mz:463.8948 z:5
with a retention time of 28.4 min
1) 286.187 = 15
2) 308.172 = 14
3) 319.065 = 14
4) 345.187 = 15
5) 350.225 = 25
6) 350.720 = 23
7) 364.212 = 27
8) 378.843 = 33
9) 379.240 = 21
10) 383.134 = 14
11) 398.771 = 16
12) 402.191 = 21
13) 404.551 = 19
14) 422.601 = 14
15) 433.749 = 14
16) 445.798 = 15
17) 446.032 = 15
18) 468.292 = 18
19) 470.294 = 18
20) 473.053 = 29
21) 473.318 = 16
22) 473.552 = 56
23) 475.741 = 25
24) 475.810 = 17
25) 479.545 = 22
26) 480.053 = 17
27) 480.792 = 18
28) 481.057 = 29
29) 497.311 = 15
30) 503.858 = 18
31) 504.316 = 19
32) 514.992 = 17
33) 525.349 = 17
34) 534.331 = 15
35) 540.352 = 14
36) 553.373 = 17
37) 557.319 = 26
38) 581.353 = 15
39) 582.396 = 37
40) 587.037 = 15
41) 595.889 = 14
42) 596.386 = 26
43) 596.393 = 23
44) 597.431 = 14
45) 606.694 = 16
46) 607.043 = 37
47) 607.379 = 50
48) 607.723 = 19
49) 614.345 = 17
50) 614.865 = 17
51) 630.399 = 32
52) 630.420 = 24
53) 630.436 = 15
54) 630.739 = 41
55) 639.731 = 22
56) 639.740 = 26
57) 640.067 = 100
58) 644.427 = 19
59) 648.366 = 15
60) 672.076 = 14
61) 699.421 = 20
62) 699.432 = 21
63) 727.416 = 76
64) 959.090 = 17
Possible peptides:
- ARGGSKGIPLKNIKRLAGVPLIG - low, 60%
- something else - low, 40%
Neutral mass: 2314.438 Da
Ions assigned: y17+++ = 587.037, b6 = 557.319, b7 = 614.345, b8 = 727.416, b8++ = 364.212, b19++ = 959.090, b19+++ = 639.731, b20+++ = 672.076, b12-H2O++ = 581.353, a8 = 699.421

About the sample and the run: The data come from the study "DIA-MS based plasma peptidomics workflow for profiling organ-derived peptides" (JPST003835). Species sampled: Mus musculus. Experimental condition: material: cerebellum; extract: endogenous peptide extract. The analysis was done without digesting the sample with a protease. MS instrument: timsTOF HT.